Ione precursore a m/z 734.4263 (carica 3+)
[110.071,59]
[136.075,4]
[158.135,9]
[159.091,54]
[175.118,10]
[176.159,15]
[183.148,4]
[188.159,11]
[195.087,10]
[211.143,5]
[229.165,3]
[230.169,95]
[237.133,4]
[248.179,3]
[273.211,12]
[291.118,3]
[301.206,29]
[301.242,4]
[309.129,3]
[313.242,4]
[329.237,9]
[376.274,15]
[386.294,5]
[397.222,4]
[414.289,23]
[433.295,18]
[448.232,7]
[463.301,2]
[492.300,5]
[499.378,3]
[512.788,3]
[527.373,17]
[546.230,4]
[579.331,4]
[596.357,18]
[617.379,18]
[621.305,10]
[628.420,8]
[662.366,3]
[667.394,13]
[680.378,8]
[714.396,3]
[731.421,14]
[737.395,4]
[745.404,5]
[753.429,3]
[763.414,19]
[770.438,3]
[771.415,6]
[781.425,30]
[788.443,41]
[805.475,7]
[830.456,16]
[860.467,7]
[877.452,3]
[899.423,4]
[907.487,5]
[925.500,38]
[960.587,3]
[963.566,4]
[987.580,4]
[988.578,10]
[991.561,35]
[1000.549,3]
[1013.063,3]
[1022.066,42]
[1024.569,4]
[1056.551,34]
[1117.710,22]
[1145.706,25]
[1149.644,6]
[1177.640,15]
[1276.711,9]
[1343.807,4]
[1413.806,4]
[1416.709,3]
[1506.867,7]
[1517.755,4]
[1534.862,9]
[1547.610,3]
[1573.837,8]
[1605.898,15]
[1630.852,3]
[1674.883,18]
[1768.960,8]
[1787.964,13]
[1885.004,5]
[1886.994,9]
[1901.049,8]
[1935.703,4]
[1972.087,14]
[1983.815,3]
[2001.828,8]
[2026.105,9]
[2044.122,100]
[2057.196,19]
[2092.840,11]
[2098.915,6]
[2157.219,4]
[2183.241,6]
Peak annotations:
  376.274 y1 +K[TMT6plex]
  433.295 y2 +G
  596.357 y3 +Y
  667.394 y4 +A
  830.456 y5 +Y
  1056.551 y7 +PE
  1413.806 y8 +K[TMT6plex]
  1573.837 y9 +C[Carbamidomethyl]
  1674.883 y10 +T
  1787.964 y11 +L
  1901.049 y12 +L
  301.206 b1 +[TMT6plex]-A
  414.289 b2 +L
  527.373 b3 +L
  628.420 b4 +T
  788.443 b5 +C[Carbamidomethyl]
  1145.706 b6 +K[TMT6plex]
  1534.862 b9 +PEY
  1605.898 b10 +A
  1768.960 b11 +Y
  579.331 y3-NH3
  770.438 b5-H2O
  273.211 a1
  386.294 a2
  499.378 a3
  1117.710 a6
  1506.867 a9
  136.075 immonium Y
  230.169 whole tag
Possible identities:
- [TMT6plex]-ALLTC[Carbamidomethyl]K[TMT6plex]PEYAYGK[TMT6plex] - very strong, 99%
Mods: a TMT 6/10/11-plex tag on the N-terminus, carbamidomethylation on C5, a TMT 6/10/11-plex tag on K6 and a TMT 6/10/11-plex tag on K13 | Chemical formula: C93[13C]12H168N19[15N]3O26S | Calculated mass: 2200.2534 Da | Error: +1.6 ppm | Matched intensity: 39% | Protein's organism: Nematostella vectensis | Observed mass: 2200.257 Da | Order not shown by the fragments: P7-E8

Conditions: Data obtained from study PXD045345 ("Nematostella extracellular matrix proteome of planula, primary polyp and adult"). Sample source (organism): Nematostella vectensis. The study defines the extracellular matrix proteome (matrisome) of the sea anemone Nematostella vectensis and how it changes across life stages. Decellularized mesoglea from planula larvae (3 dpf), primary polyps (10 dpf) and adults was analysed in biological triplicates by TMT9plex quantitative proteomics with high pH fractionation. Sample details: material: decellularized mesoglea (extracellular matrix). Protease: trypsin. The spectra were recorded on Q Exactive.